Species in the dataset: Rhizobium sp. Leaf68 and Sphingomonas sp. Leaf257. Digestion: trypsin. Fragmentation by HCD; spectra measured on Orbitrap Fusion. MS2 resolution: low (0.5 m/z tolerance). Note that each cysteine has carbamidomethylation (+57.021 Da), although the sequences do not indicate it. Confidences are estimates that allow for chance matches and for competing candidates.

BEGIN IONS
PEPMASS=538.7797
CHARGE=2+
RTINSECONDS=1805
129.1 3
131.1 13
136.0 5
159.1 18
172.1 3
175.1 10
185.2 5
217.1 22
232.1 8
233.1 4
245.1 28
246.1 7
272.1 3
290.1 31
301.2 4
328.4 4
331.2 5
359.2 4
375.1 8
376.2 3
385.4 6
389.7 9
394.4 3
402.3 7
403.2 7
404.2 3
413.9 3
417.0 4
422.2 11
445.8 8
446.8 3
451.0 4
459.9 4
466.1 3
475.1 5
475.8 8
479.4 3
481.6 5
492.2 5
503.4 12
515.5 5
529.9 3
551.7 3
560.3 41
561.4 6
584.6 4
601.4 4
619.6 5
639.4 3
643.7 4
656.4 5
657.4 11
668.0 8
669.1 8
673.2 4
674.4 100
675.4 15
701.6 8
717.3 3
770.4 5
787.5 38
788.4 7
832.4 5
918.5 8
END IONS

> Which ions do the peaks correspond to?
175.1 y1, 232.1 y2, 331.2 y3, 402.3 y4, 503.4 y5, 560.3 y6, 674.4 y7, 787.5 y8, 918.5 y9, 159.1 b2, 290.1 b3, 675.4 b7, 656.4 y7-H2O, 272.1 b3-H2O, 131.1 a2, 657.4 b7-H2O or y7-NH3, 561.4 y6 isotope, 788.4 y8 isotope

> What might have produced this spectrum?
1. SAMINGTAVGR	very high

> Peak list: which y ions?
y1, y2, y3, y4, y5, y6, y7, y8 and y9.

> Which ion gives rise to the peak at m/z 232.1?
Peak m/z 232.1 -> y2: the last 2 residues (GR), charge 1+.